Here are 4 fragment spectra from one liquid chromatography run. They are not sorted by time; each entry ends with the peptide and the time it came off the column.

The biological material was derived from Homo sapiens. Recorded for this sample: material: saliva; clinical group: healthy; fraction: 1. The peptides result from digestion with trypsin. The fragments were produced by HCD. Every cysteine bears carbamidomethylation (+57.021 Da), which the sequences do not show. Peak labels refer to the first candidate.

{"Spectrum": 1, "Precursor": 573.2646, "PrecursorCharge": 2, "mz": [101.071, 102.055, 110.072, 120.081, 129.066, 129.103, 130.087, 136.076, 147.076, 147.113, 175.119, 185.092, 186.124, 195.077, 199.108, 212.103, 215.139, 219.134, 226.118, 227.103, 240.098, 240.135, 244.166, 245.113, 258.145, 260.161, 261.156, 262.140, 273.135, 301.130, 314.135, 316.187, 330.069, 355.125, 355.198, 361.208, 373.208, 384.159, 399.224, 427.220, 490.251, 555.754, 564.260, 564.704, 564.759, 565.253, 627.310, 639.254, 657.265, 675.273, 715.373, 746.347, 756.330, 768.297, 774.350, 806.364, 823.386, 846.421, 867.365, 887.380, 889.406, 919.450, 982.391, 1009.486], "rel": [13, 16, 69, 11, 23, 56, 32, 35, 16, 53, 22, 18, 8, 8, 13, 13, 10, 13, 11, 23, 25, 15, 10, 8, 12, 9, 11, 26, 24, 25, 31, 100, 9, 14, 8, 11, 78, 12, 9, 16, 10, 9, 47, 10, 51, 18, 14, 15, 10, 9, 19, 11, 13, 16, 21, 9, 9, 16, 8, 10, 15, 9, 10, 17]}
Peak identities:
- imm(H), 110.072
- y1-H2O, 129.103
- y1, 147.113
- parent-H2O(2+) 13C, 564.759
- parent-H2O(2+), 564.260
- y1-NH3, 130.087
- y2, 262.140
- b2-NH3, 240.098
- imm(E), 102.055
- b6-NH3, 768.297
- y7, 889.406
- b5-NH3, 639.254
- y5, 627.310
- b3-NH3, 355.125
- a1, 101.071
- b6-H2O(2+), 384.159
- imm(F), 120.081
- y3, 361.208
- b8-NH3, 982.391
- y4, 490.251
- y2-NH3, 245.113
- b7-NH3, 867.365
Top hit: QQDFHEVN[Deamidated]K
Assignment confidence: very strong
Next best: nothing close
Eluted at 21.3 min

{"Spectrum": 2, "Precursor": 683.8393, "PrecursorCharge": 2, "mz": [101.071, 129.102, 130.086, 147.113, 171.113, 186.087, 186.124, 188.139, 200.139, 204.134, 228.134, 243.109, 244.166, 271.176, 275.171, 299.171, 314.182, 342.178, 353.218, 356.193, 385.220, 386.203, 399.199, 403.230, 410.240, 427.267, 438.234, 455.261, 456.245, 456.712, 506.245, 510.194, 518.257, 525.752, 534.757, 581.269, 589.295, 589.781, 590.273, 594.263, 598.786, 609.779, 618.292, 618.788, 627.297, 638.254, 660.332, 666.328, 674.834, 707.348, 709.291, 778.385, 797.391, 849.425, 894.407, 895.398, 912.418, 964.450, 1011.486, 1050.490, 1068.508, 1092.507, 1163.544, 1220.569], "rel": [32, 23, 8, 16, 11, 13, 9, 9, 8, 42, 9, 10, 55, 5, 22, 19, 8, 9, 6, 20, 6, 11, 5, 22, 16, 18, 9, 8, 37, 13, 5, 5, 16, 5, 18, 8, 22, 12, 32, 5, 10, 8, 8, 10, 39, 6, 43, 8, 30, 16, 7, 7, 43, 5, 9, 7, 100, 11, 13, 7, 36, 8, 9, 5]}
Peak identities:
- y9, 912.418
- y7, 660.332
- y8, 797.391
- y2, 204.134
- y13(2+), 627.297
- y11, 1068.508
- imm(Q), 101.071
- y12-NH3(2+), 590.273
- parent-H2O(2+), 674.834
- y1-H2O, 129.102
- y3, 275.171
- y6, 589.295
- y4, 403.230
- b4, 356.193
- b3, 299.171
- a5, 427.267
- y11(2+), 534.757
- y5, 518.257
- y1, 147.113
- b7, 707.348
- internal GQ, 186.087
- y9(2+), 456.712
- y10, 1011.486
- y12-H2O(2+), 589.781
- b2, 171.113
- b10, 964.450
- y4-NH3, 386.203
- internal GQG, 243.109
- y13-NH3(2+), 618.788
- y12(2+), 598.786
- b12, 1163.544
- y9-H2O, 894.407
- b5-NH3, 438.234
- internal GQGV, 342.178
- y2-H2O, 186.124
- y1-NH3, 130.086
- y13-H2O(2+), 618.292
- b11, 1092.507
- b5, 455.261
- b8, 778.385
- y9-NH3, 895.398
- y11-H2O, 1050.490
- y4-H2O, 385.220
- y8(2+), 399.199
- b13, 1220.569
- y10(2+), 506.245
- b9, 849.425
- a3, 271.176
- y11-H2O(2+), 525.752
Top hit: LGQGVN[Deamidated]HAADQAGK
Assignment confidence: very strong
Next best: nothing close
Eluted at 22.5 min

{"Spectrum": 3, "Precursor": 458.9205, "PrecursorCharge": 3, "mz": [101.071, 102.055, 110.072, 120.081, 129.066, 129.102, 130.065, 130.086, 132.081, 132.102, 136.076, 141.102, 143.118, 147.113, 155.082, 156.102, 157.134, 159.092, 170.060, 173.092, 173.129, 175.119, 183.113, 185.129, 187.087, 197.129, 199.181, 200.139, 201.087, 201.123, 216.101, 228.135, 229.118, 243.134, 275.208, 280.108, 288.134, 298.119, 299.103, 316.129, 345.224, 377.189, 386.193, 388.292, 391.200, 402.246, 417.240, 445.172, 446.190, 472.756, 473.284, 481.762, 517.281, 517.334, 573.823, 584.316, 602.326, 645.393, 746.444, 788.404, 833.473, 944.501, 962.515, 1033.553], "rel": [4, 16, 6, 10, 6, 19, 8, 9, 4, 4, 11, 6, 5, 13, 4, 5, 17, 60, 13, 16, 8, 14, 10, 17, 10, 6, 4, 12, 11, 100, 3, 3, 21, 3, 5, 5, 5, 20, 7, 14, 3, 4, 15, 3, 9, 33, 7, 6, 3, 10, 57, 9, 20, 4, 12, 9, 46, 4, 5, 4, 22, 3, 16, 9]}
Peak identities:
- a2, 201.123
- y7, 833.473
- b2, 229.118
- y9(2+), 517.281
- y1-H2O, 129.102
- y8, 962.515
- imm(E), 102.055
- y1, 147.113
- y10(2+), 573.823
- y8-H2O(2+), 472.756
- y1-NH3, 130.086
- y8(2+), 481.762
- y9, 1033.553
- y7(2+), 417.240
- y6, 746.444
- y2, 275.208
- y5, 645.393
- y4, 517.334
- imm(Q), 101.071
- y3, 388.292
- y8-H2O, 944.501
- internal ESTQ, 446.190
Top hit: DLLAESTQELKK
Assignment confidence: very strong
Next best: nothing close
Eluted at 66.8 min

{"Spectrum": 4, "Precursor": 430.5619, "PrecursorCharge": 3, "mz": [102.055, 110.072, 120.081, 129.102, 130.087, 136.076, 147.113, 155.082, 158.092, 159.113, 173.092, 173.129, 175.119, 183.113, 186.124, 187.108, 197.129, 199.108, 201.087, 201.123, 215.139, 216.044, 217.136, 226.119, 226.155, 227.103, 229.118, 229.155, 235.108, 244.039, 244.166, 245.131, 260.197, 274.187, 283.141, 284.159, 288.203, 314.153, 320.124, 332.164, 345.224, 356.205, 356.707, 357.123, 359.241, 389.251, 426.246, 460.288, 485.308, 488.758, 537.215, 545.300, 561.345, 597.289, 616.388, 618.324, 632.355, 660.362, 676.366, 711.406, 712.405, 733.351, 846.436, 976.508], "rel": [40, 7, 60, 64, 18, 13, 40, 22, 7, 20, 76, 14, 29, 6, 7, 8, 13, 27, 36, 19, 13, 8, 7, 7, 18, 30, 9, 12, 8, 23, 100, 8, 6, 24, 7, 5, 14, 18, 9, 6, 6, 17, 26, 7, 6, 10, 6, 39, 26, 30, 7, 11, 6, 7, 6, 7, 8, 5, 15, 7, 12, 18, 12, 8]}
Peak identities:
- y2, 244.166
- a2, 173.092
- y1-H2O, 129.102
- imm(F), 120.081
- y1, 147.113
- imm(E), 102.055
- b2, 201.087
- y9(2+), 488.758
- y2-H2O, 226.155
- y1-NH3, 130.087
- y6, 676.366
- y10(2+), 545.300
- internal DGF, 320.124
- y9, 976.508
- b6-NH3, 597.289
- y5, 561.345
Top hit: AELN[Deamidated]GKDGFIPK
Assignment confidence: very strong
Next best: nothing close
Eluted at 57.3 min